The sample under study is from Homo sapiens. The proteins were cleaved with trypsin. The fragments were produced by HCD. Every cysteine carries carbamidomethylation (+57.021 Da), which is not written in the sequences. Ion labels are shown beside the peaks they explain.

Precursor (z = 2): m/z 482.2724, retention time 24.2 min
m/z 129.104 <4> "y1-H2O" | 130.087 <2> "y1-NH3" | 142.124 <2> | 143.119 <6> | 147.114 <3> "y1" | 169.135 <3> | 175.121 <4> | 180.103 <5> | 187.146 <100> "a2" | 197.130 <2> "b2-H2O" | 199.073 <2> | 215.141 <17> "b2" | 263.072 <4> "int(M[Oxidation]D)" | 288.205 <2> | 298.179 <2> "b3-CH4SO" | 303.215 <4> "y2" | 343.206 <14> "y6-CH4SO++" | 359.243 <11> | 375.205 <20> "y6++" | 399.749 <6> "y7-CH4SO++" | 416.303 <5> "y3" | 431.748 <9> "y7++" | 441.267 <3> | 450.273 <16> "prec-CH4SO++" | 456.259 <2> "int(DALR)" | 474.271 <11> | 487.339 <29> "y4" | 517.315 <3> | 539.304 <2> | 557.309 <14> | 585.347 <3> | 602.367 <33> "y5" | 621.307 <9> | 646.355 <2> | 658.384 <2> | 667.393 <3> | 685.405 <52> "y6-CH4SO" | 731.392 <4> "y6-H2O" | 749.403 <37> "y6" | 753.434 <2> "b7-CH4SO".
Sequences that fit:
* TLM[Oxidation]DALRK	0.99
Mods: oxidation on M3; Formula: C40H74N12O13S; Calculated monoisotopic mass: 962.5219 Da; Error: +8.7 ppm; Share of listed intensity explained: 81%; Cleavages seen: 7 of 7; Source protein: Protein ABHD12B (ABHD12B, Q7Z5M8); Neutral mass: 962.530 Da